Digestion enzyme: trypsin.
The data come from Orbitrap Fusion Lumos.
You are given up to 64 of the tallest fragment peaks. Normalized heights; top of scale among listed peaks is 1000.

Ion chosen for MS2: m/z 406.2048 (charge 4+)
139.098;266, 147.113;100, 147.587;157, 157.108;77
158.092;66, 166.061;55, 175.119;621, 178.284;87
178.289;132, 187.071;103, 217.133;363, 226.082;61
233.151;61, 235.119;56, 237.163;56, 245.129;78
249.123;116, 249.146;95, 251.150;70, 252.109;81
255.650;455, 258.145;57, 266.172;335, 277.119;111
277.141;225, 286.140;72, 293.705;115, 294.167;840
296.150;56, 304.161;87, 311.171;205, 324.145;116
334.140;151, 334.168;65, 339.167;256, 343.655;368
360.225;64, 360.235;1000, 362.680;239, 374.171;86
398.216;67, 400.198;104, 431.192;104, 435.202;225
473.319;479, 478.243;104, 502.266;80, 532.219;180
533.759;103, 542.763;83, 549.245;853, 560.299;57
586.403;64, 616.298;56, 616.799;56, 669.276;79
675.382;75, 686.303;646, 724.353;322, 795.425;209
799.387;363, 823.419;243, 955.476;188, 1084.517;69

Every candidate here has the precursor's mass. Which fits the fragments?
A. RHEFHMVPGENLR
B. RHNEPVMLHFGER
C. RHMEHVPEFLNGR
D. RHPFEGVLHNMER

RHPFEGVLHNMER, candidate D. Compare the matched b and y ions: 4 for A, 6 for B, 4 for C and 19 for D.

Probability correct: 99%
Fragment ions: y1+ (175.119); y2+ (304.161); y3+ (435.202); y4+ (549.245); y5+ (686.303); y5++ (343.655); y6+ (799.387); y6++ (400.198); y8+ (955.476); y8++ (478.243); y9+ (1084.517); y9++ (542.763); y10++ (616.298); b2+ (294.167); b2++ (147.587); b5++ (334.168); b6+ (724.353); b6++ (362.680); b7+ (823.419); y1-H2O+ (157.108); y1-NH3+ (158.092); y4-NH3+ (532.219); y5-NH3+ (669.276); y9-H2O++ (533.759); b2-NH3+ (277.141); a2+ (266.172); a7+ (795.425); int EG (187.071); int PF-CO (217.133); int HP (235.119); int PF (245.129); int FE-CO (249.123); int LH (251.150); int HN (252.109); int FE (277.119); int EGV (286.140); int FEG (334.140); int PFE (374.171); int PFEG (431.192); y10++ isotope (616.799)